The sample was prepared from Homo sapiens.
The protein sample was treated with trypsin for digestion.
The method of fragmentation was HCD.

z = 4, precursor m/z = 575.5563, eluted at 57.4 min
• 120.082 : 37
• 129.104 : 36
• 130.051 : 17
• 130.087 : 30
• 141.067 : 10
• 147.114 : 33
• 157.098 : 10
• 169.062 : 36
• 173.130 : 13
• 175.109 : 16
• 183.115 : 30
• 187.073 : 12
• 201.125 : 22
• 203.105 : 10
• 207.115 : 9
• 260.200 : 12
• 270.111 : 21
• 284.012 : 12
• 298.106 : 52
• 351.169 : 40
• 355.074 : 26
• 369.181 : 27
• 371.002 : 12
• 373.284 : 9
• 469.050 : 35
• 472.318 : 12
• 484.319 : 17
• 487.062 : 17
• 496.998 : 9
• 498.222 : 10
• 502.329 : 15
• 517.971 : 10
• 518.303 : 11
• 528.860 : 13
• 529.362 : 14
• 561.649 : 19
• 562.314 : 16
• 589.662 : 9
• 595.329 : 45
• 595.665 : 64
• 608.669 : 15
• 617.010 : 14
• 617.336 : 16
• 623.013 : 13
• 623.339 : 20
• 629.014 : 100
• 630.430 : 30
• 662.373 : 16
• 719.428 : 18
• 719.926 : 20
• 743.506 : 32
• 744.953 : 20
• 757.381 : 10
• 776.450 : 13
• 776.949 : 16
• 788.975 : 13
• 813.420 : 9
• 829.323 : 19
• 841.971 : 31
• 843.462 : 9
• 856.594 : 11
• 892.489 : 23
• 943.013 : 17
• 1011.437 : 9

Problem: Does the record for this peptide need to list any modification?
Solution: No, none to report.

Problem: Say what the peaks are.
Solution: y1-H2O 129.104, y1-NH3 130.087, y1 147.114, b2-H2O 169.062, internal VT-CO 173.130, internal TT-CO 175.109, internal VT-H2O 183.115, b2 187.073, internal VT 201.125, internal TT 203.105, y2 260.200, b3-H2O 298.106, y3 373.284, y8 2+ 472.318, y4-H2O 484.319, b5-H2O 498.222, y4 502.329, y13 3+ 517.971, y13 3+ 13C 518.303, y9 2+ 528.860, y9 2+ 13C 529.362, y14 3+ 561.649, y15 3+ 595.329, y15 3+ 13C 595.665, y16 3+ 629.014, y5 630.430, y12 2+ 719.428, y12 2+ 13C 719.926, y6 743.506, y13 2+ 776.450, y13 2+ 13C 776.949, y14 2+ 841.971, y7 856.594, y15 2+ 892.489, y16 2+ 943.013

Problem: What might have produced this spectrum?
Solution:
  EGEVTTMNHEDLSLLKEILK, 99%